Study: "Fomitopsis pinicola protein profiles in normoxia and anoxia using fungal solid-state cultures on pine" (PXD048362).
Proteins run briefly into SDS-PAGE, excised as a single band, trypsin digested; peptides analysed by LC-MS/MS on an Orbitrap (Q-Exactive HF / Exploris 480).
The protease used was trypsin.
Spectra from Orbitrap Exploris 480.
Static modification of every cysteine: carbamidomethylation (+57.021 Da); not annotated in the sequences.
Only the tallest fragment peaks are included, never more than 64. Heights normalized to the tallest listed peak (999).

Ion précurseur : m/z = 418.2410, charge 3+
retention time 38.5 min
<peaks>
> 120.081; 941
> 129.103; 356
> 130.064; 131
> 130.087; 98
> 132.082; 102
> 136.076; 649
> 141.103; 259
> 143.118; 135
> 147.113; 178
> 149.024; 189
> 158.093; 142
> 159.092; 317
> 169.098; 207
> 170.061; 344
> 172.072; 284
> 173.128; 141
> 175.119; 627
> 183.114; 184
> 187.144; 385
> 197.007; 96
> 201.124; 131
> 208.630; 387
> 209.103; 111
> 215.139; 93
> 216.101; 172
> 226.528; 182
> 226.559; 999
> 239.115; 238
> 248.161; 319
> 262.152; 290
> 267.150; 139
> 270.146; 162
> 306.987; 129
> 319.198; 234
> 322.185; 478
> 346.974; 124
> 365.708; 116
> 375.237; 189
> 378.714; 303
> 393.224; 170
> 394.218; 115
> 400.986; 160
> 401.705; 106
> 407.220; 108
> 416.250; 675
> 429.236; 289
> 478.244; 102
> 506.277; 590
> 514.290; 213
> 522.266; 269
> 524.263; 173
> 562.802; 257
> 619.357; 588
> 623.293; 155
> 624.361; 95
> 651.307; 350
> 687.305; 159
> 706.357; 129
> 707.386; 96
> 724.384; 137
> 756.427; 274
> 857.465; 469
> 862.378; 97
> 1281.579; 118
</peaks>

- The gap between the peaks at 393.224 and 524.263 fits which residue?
  A gap of 131.039 fits methionine (M), residue mass 131.040.

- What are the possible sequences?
  LAHAMLSIPATK
Chance of being right: 99%

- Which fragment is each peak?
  [(129.103, "y1-18"), (130.087, "y1-17"), (147.113, "y1"), (208.630, "y4^2"), (248.161, "y2"), (319.198, "y3"), (322.185, "b3"), (393.224, "b4"), (416.250, "y4"), (524.263, "b5"), (724.384, "b7")]

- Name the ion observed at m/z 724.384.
  The ion b7 gives the peak at m/z 724.384; it corresponds to the first 7 residues (LAHAMLS), charge 1+.

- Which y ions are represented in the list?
  y1, y2, y3 and y4.

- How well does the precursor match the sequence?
  +0.2 ppm, based on a calculated m/z of 418.2409.